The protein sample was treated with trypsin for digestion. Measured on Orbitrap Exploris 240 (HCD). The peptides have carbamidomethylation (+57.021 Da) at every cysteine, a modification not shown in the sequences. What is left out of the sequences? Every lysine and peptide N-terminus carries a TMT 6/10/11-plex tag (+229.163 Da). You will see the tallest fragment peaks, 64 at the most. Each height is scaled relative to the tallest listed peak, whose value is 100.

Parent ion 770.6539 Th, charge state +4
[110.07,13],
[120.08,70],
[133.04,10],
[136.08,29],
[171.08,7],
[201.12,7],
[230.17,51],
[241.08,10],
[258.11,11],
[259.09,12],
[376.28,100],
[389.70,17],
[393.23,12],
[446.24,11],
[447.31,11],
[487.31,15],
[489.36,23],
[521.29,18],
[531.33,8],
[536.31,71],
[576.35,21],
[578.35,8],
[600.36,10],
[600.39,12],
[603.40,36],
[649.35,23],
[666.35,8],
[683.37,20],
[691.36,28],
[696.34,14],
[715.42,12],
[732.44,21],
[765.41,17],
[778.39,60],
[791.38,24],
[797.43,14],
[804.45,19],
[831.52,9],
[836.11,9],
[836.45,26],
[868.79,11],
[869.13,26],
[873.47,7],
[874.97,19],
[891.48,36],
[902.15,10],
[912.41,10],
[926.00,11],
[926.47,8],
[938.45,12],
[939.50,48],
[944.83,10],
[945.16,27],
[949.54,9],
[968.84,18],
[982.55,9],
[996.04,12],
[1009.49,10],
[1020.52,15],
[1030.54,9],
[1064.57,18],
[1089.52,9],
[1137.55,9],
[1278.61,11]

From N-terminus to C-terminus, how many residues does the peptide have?
18 residues.

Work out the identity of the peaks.
120.08 (Imm-F), 133.04 (Imm-C(cam)), 136.08 (Imm-Y), 230.17 (tag ion), 241.08 (internal EE-H2O), 258.11 (internal QE), 259.09 (internal EE), 376.28 (y1), 393.23 (b1), 487.31 (internal KE), 521.29 (b2), 536.31 (y2), 600.39 (internal EIK), 649.35 (b3), 666.35 (y3-NH3), 683.37 (y3), 778.39 (b4), 836.45 (y9-NH3^2+), 873.47 (b5-H2O), 874.97 (b10^2+), 891.48 (b5), 926.47 (y5), 939.50 (b11^2+), 996.04 (b12^2+), 1020.52 (b6), 1030.54 (y12^2+), 1089.52 (y6), 1278.61 (b8)

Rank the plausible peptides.
YQQELEEEIKELYENFCK
P(correct): 99%
Another precursor seems to contribute: TVMDDFAQFLDTCCK, charge 3, m/z 770.37; its peaks: 696.34 (y3), 791.38 (b5), 912.41 (y5), 938.45 (b6), 1009.49 (b7), 1137.55 (b8)